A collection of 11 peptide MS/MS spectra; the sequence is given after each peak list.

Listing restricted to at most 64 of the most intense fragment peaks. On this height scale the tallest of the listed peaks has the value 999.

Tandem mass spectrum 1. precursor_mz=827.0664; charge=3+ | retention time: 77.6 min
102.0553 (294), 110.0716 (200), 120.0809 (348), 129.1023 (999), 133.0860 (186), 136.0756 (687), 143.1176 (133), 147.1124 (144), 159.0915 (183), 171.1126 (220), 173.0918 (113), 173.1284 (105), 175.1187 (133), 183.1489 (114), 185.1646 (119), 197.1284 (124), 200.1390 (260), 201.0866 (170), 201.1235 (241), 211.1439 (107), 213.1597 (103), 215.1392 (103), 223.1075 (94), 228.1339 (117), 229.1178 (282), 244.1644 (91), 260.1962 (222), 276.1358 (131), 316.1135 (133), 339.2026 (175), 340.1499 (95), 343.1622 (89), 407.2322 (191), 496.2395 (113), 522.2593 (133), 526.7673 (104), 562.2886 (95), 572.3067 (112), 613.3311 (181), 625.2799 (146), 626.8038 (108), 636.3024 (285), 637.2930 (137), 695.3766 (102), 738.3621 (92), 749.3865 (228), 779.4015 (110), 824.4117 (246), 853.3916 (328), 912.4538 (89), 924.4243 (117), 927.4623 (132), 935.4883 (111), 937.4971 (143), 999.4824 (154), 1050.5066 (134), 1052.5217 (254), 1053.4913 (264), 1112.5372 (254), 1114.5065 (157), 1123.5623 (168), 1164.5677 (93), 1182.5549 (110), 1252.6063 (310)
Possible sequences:
1. KAPPTAEELDAELDSYINDM[+15.9949]KI: 0.99
Fragment ions: 102.0553 -> imm. E, 136.0756 -> imm. Y, 200.1390 -> b2, 260.1962 -> y2, 316.1135 -> DAE internal, 343.1622 -> IND internal, 407.2322 -> y3, 496.2395 -> PPTAE internal, 522.2593 -> y4, 526.7673 -> b10^2, 562.2886 -> b11^2, 572.3067 -> y5-64, 625.2799 -> PPTAEE internal, 626.8038 -> b12^2, 636.3024 -> y5, 695.3766 -> b7, 749.3865 -> y6, 824.4117 -> b8, 912.4538 -> y7, 935.4883 -> y8-64, 937.4971 -> b9, 999.4824 -> y8, 1050.5066 -> y9-64, 1052.5217 -> b10, 1114.5065 -> y9, 1123.5623 -> b11, 1252.6063 -> b12

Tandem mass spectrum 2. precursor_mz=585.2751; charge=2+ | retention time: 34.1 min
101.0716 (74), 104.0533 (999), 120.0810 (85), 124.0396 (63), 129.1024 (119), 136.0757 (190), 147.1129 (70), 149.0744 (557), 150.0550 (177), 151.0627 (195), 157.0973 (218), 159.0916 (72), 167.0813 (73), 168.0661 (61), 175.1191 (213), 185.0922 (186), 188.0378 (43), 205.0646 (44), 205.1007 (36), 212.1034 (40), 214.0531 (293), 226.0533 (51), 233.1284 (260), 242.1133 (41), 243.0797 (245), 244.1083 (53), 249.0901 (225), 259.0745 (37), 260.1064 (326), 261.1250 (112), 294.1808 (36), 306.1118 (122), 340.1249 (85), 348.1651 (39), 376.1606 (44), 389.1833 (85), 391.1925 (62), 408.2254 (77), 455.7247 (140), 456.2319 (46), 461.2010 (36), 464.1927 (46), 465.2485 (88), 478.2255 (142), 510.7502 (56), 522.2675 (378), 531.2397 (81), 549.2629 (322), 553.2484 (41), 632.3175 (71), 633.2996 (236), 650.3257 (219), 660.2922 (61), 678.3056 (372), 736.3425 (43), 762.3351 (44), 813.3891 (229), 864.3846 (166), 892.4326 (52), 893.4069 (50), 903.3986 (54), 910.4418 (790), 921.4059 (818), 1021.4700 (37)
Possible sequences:
1. MQPYQGGGGFK: 0.99
Fragment ions: 101.0716 -> imm. Q, 104.0533 -> imm. M, 120.0810 -> imm. F, 129.1024 -> y1-18, 136.0757 -> imm. Y, 147.1129 -> y1, 233.1284 -> y5^2, 243.0797 -> b2-17, 260.1064 -> b2, 261.1250 -> PY internal, 294.1808 -> y2, 389.1833 -> QPY internal, 408.2254 -> y4, 455.7247 -> y9^2, 465.2485 -> y5, 522.2675 -> y6, 633.2996 -> y7-17, 650.3257 -> y7, 813.3891 -> y8, 910.4418 -> y9, 1021.4700 -> y10-17

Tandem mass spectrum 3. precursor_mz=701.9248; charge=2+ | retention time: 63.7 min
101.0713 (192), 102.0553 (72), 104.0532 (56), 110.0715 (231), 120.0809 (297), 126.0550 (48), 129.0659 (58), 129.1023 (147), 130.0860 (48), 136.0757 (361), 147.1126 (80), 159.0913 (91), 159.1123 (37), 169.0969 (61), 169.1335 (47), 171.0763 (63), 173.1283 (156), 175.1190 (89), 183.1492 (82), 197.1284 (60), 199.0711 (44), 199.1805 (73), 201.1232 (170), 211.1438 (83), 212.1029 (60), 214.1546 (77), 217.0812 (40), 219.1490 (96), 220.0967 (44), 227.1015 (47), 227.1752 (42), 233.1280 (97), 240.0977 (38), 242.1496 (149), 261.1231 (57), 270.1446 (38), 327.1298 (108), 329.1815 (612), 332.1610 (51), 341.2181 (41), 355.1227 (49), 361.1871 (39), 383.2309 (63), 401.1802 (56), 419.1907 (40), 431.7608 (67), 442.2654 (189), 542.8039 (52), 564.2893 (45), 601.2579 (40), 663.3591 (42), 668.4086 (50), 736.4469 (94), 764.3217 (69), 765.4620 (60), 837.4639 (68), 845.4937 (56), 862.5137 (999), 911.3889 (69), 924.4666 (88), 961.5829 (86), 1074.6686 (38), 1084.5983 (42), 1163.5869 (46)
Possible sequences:
1. SIQIVPPPPVSLR: 0.99
Fragment ions: 101.0713 -> imm. Q, 173.1283 -> a2, 175.1190 -> y1, 201.1232 -> b2, 329.1815 -> b3, 341.2181 -> QIV internal, 383.2309 -> y7^2, 431.7608 -> y8^2, 442.2654 -> b4, 668.4086 -> y6, 765.4620 -> y7, 845.4937 -> y8-17, 862.5137 -> y8, 961.5829 -> y9, 1074.6686 -> y10

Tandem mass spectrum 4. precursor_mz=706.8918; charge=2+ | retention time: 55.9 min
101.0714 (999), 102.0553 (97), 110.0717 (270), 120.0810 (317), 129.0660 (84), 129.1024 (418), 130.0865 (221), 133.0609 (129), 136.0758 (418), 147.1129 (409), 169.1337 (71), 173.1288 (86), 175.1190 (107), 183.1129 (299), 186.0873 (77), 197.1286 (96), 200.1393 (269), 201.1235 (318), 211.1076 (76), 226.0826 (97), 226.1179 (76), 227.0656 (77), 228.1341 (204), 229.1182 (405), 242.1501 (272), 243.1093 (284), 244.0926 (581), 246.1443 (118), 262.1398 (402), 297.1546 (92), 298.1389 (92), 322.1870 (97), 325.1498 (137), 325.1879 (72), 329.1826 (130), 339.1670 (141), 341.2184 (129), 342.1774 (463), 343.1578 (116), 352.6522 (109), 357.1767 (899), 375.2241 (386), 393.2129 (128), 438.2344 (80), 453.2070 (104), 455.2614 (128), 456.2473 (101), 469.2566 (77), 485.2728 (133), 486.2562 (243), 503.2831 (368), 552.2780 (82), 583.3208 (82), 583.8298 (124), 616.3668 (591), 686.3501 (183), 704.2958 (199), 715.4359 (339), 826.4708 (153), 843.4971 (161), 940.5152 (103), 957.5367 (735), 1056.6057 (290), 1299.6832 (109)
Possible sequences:
1. IDQVNQVLQLDK: 0.99
Fragment ions: 101.0714 -> imm. Q, 129.1024 -> y1-18, 130.0865 -> y1-17, 147.1129 -> y1, 200.1393 -> QV-28 internal, 201.1235 -> a2, 211.1076 -> b2-18, 228.1341 -> QV internal, 229.1182 -> b2, 242.1501 -> LQ internal, 243.1093 -> NQ internal, 244.0926 -> DQ internal, 262.1398 -> y2, 329.1826 -> a3, 339.1670 -> b3-18, 341.2184 -> QVL internal, 342.1774 -> QVN internal, 357.1767 -> b3, 375.2241 -> y3, 438.2344 -> b4-18, 455.2614 -> NQVL internal, 456.2473 -> b4, 485.2728 -> y4-18, 486.2562 -> y4-17, 503.2831 -> y4, 552.2780 -> b5-18, 583.8298 -> y10-18^2, 616.3668 -> y5, 715.4359 -> y6, 826.4708 -> y7-17, 843.4971 -> y7, 940.5152 -> y8-17, 957.5367 -> y8, 1056.6057 -> y9, 1299.6832 -> y11

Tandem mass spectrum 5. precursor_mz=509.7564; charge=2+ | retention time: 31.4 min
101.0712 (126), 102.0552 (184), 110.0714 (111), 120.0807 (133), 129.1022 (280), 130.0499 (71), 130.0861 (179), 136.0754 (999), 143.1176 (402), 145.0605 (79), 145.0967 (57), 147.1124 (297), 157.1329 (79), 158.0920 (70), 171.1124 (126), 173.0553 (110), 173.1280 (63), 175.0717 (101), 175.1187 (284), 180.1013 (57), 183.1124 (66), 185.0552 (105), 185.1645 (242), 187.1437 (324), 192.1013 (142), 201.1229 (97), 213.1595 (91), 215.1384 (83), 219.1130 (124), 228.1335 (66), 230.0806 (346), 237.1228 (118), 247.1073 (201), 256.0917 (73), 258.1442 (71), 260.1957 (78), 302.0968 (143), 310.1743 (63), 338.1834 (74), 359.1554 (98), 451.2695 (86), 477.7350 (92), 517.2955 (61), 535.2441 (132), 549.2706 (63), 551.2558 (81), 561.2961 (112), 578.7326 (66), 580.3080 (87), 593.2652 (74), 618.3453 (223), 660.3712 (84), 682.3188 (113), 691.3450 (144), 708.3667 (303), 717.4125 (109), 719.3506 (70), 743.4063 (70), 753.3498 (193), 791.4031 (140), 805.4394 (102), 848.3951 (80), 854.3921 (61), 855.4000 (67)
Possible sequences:
1. GLETNLDEK: 0.90
Fragment ions: 102.0552 -> imm. E, 129.1022 -> y1-18, 130.0861 -> y1-17, 143.1176 -> a2, 147.1124 -> y1, 171.1124 -> b2, 258.1442 -> y2-18, 719.3506 -> y6, 848.3951 -> y7, 854.3921 -> b8-18, 855.4000 -> b8-18 isotope

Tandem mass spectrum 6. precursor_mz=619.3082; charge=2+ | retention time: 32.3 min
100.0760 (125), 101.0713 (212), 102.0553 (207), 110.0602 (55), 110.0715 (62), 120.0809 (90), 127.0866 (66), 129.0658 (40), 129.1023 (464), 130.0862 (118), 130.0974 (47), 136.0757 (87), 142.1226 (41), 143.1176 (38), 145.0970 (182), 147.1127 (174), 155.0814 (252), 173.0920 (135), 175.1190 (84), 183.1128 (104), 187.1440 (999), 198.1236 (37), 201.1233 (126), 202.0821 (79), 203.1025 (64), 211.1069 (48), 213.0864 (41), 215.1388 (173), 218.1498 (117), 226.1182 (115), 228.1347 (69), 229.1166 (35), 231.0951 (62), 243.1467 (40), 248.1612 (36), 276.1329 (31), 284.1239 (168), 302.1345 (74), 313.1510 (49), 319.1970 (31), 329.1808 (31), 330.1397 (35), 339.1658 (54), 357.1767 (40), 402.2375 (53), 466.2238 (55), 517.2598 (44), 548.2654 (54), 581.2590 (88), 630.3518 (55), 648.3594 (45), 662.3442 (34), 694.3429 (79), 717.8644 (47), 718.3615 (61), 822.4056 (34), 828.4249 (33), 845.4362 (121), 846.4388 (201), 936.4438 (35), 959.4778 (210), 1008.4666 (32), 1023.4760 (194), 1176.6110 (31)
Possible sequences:
1. TISNQLDM[+15.9949]ATK: 0.99
Fragment ions: 101.0713 -> imm. Q, 129.1023 -> y1-18, 130.0862 -> y1-17, 147.1127 -> y1, 187.1440 -> a2, 215.1388 -> b2, 248.1612 -> y2, 319.1970 -> y3, 330.1397 -> SNQ internal, 339.1658 -> y6-17^2, 357.1767 -> QLD internal, 402.2375 -> y4-64, 517.2598 -> y5-64, 581.2590 -> y5, 694.3429 -> y6, 822.4056 -> y7, 936.4438 -> y8, 959.4778 -> y9-64, 1023.4760 -> y9

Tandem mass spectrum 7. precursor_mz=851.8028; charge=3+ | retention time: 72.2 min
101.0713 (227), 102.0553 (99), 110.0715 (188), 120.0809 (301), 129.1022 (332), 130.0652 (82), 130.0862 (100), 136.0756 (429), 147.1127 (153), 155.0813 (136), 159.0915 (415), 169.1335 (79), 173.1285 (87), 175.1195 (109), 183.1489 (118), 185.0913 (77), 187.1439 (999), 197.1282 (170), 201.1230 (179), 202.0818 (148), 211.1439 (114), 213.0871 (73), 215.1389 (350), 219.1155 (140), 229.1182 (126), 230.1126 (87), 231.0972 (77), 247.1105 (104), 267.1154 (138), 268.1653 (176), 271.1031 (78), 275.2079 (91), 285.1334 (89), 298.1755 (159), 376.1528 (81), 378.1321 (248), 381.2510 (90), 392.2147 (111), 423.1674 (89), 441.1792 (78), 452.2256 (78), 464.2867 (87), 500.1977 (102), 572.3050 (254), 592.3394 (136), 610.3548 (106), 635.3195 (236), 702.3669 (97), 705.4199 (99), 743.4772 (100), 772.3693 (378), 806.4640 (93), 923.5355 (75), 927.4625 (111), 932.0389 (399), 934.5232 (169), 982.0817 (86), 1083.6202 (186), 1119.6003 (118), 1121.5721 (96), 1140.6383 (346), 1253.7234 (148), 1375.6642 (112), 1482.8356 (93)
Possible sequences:
1. TITEM[+15.9949]VPGILTQLGPQDINQLKK: 0.90
Fragment ions: 101.0713 -> imm. Q, 102.0553 -> imm. E, 129.1022 -> y1-18, 130.0862 -> y1-17, 147.1127 -> y1, 187.1439 -> a2, 197.1282 -> b2-18, 215.1389 -> b2, 268.1653 -> PGI internal, 275.2079 -> y2, 298.1755 -> b3-18, 376.1528 -> EM[+15.9949]V internal, 378.1321 -> TEM[+15.9949] internal, 381.2510 -> PGIL internal, 610.3548 -> PGILTQ internal, 743.4772 -> y6, 932.0389 -> y17^2, 1083.6202 -> y9, 1140.6383 -> y10, 1253.7234 -> y11, 1482.8356 -> y13

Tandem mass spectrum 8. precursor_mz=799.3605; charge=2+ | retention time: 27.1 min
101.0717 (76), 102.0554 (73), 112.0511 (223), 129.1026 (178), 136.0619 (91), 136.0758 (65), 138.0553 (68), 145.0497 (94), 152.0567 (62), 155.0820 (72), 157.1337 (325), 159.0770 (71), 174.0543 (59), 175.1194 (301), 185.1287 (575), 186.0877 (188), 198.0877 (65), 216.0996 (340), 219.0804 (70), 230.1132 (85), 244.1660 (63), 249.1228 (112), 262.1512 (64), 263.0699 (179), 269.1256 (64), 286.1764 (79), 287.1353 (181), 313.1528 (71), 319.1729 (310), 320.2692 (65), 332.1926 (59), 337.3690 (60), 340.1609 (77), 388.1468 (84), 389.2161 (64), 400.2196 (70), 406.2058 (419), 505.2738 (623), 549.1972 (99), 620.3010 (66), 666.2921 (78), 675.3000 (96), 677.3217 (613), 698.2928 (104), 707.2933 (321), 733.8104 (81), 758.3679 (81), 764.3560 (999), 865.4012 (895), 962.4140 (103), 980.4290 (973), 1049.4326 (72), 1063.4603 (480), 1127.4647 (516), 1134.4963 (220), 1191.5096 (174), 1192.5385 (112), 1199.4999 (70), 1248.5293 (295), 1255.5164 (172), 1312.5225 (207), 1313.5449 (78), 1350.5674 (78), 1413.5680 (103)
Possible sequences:
1. LATGGAM[+15.9949]DTSGDVSGSR: 0.99
Fragment ions: 157.1337 -> a2, 159.0770 -> TG internal, 175.1194 -> y1, 185.1287 -> b2, 186.0877 -> GGA internal, 198.0877 -> TGG-18 internal, 216.0996 -> TGG internal, 219.0804 -> AM[+15.9949] internal, 230.1132 -> ATG internal, 262.1512 -> y2, 263.0699 -> M[+15.9949]D internal, 286.1764 -> b3, 287.1353 -> ATGG internal, 319.1729 -> y3, 400.2196 -> b5, 406.2058 -> y4, 505.2738 -> y5, 620.3010 -> y6, 675.3000 -> y15-64^2, 677.3217 -> y7, 698.2928 -> y15-18^2, 707.2933 -> y15^2, 733.8104 -> y16-18^2, 764.3560 -> y8, 865.4012 -> y9, 962.4140 -> y10-18, 980.4290 -> y10, 1063.4603 -> y11-64, 1127.4647 -> y11, 1134.4963 -> y12-64, 1255.5164 -> y13

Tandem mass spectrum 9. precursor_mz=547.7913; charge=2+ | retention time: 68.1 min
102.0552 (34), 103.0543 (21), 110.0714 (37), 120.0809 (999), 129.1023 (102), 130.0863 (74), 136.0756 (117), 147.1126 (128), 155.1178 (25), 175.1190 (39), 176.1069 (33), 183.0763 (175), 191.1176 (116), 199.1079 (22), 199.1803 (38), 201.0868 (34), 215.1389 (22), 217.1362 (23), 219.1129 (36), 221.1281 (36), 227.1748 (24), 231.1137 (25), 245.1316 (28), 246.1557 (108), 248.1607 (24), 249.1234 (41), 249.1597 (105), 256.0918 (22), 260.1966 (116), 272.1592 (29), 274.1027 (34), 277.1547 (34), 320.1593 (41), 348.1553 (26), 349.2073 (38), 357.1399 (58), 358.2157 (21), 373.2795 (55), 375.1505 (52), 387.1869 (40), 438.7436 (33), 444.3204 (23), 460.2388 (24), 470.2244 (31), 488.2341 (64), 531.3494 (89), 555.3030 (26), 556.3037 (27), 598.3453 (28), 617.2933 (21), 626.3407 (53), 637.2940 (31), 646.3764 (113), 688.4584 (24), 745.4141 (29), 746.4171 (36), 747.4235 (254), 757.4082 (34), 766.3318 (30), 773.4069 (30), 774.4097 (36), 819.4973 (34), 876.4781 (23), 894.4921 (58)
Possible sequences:
1. [+42.0106]-SAFTDSALLK: 0.99
Fragment ions: 102.0552 -> a1, 120.0809 -> imm. F, 129.1023 -> y1-18, 130.0863 -> y1-17, 147.1126 -> y1, 183.0763 -> b2-18, 191.1176 -> AF-28 internal, 199.1803 -> LL-28 internal, 201.0868 -> b2, 219.1129 -> AF internal, 221.1281 -> FT-28 internal, 227.1748 -> LL internal, 231.1137 -> FT-18 internal, 249.1234 -> FT internal, 256.0918 -> DSA-18 internal, 260.1966 -> y2, 272.1592 -> SAL internal, 274.1027 -> DSA internal, 320.1593 -> a3, 348.1553 -> b3, 373.2795 -> y3, 375.1505 -> TDSA internal, 387.1869 -> DSAL internal, 438.7436 -> y8-18^2, 444.3204 -> y4, 531.3494 -> y5, 646.3764 -> y6, 747.4235 -> y7, 876.4781 -> y8-18, 894.4921 -> y8

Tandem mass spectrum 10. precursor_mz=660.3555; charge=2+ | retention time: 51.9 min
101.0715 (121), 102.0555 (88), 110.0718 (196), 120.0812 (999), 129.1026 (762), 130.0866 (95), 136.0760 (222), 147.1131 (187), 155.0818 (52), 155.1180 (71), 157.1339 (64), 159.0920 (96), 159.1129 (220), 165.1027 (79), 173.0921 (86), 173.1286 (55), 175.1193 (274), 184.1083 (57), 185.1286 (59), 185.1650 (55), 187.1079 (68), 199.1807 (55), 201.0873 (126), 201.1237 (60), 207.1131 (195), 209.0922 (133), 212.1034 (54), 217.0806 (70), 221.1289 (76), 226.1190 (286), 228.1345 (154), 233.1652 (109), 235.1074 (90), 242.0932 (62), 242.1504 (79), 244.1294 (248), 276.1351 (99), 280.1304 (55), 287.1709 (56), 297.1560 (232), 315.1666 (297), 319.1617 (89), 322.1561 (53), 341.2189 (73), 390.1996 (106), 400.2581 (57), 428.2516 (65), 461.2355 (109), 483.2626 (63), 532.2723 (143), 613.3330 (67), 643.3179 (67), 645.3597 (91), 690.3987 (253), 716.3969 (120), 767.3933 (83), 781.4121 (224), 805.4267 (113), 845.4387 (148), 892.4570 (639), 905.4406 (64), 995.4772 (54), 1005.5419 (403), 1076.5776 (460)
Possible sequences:
1. DKAISDSLMAIR: 0.99
Fragment ions: 175.1193 -> y1, 226.1190 -> b2-18, 244.1294 -> b2, 287.1709 -> a3, 297.1560 -> b3-18, 315.1666 -> b3, 400.2581 -> a4, 428.2516 -> b4, 690.3987 -> y6, 805.4267 -> y7, 892.4570 -> y8, 1005.5419 -> y9, 1076.5776 -> y10

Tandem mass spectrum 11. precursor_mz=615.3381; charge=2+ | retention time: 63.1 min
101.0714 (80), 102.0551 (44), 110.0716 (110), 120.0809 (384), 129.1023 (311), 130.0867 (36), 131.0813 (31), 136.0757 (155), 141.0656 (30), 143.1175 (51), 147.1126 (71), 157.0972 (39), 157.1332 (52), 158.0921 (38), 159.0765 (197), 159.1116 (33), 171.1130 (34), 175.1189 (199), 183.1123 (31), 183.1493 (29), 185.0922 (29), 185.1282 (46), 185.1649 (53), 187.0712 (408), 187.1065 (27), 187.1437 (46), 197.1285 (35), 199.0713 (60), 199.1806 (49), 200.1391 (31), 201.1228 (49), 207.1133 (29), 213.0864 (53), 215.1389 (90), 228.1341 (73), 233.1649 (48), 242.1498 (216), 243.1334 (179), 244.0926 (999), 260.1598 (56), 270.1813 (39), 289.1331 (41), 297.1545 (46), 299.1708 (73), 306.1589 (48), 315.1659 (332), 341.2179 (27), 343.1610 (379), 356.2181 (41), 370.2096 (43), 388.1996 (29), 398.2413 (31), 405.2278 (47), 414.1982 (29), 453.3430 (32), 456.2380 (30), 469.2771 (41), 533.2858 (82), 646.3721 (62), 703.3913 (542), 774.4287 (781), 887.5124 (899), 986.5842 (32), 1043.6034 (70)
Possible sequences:
1. DAGVIAGLQVMR: 0.99
Fragment ions: 101.0714 -> imm. Q, 129.1023 -> GV-28 internal, 143.1175 -> GL-28 internal, 157.0972 -> GV internal, 157.1332 -> IA-28 internal, 158.0921 -> y1-17, 159.0765 -> a2, 171.1130 -> GL internal, 175.1189 -> y1, 185.1282 -> IA internal, 187.0712 -> b2, 200.1391 -> QV-28 internal, 228.1341 -> QV internal, 242.1498 -> LQ internal, 244.0926 -> b3, 270.1813 -> GVI internal, 289.1331 -> y2-17, 299.1708 -> GLQ internal, 306.1589 -> y2, 315.1659 -> a4, 341.2179 -> LQV internal, 343.1610 -> b4, 370.2096 -> AGLQ internal, 388.1996 -> y3-17, 398.2413 -> GLQV internal, 405.2278 -> y3, 533.2858 -> y4, 646.3721 -> y5, 703.3913 -> y6, 774.4287 -> y7, 887.5124 -> y8, 986.5842 -> y9, 1043.6034 -> y10

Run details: Material from Drosophila melanogaster was analysed. The protease used was trypsin. MS/MS on Q Exactive, fragmentation by HCD.